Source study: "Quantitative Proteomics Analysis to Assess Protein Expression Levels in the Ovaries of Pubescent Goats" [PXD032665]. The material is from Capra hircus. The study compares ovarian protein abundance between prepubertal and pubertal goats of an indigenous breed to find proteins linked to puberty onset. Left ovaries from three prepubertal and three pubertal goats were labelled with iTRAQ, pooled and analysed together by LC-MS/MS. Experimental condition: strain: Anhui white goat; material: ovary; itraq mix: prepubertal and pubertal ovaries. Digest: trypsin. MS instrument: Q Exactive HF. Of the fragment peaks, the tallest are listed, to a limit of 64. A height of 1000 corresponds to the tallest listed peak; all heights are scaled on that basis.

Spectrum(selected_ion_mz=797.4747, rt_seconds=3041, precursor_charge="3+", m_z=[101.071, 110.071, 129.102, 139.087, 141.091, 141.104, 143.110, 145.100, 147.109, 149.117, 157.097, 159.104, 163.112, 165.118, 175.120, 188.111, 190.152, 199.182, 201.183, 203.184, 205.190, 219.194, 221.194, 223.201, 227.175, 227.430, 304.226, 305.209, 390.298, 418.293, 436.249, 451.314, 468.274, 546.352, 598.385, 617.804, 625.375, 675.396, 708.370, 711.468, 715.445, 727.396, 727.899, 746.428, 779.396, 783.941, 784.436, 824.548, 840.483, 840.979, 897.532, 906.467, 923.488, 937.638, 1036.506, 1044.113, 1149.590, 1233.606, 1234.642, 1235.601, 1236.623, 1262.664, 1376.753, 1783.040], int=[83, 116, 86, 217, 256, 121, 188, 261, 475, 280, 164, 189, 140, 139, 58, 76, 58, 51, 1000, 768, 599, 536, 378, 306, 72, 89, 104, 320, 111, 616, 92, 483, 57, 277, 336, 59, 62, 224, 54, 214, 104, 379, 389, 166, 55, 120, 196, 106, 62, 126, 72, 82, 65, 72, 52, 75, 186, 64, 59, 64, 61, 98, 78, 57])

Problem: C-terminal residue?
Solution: K, lysine.

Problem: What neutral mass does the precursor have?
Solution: Taking the proton mass 1.00728 off the m/z and then multiplying by 3 gives 2389.402 Da.

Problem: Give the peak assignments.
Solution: y1 +K(itraq8) at 451.314 | y2 +F at 598.385 | y3 +L at 711.468 | y4 +L at 824.548 | y5 +I at 937.638 | b1 +(itraq8)-L at 418.293 | b2 +Q at 546.352 | b3 +E at 675.396 | b4 +A at 746.428 | b5 +C(cam) at 906.467 | b7^2 +K(itraq8)D at 727.396 | b8^2 +I at 783.941 | b9^2 +L at 840.483 | a1 at 390.298 | internal AC(cam)K(itraq8)D at 779.396 | imm Q at 101.071 | intact tag at 305.209 | b7^2 isotope at 727.899

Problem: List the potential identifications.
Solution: (itraq8)-LQEAC(cam)K(itraq8)DILLFK(itraq8) (prob. 0.99)